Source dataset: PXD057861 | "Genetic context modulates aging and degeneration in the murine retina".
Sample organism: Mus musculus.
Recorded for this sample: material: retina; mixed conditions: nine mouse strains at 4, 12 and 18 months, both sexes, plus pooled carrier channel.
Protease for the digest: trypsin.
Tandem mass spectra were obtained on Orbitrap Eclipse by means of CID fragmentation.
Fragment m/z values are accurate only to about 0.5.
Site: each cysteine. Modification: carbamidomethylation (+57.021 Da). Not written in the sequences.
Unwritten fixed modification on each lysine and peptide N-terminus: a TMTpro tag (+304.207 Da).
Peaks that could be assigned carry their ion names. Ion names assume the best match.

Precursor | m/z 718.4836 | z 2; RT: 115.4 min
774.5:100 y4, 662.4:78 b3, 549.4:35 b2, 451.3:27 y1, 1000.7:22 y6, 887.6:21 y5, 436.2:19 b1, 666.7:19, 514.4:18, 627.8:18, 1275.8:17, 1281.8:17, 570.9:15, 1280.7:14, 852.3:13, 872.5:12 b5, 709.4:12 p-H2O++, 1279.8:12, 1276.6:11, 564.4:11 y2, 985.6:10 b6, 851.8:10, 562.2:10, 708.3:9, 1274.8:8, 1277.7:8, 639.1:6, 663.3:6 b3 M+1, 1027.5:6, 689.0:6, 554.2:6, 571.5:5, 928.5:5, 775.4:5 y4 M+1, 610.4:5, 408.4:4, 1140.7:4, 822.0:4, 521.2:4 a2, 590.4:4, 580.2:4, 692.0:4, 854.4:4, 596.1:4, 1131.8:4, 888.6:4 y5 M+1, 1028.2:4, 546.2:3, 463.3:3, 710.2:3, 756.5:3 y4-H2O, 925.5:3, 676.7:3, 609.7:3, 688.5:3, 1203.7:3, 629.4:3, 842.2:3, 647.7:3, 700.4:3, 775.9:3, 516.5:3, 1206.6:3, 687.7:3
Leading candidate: MIIPILK (confidence 50%); alternatively MLLPLIK (confidence 50%)
I/L variants: identical fragment masses.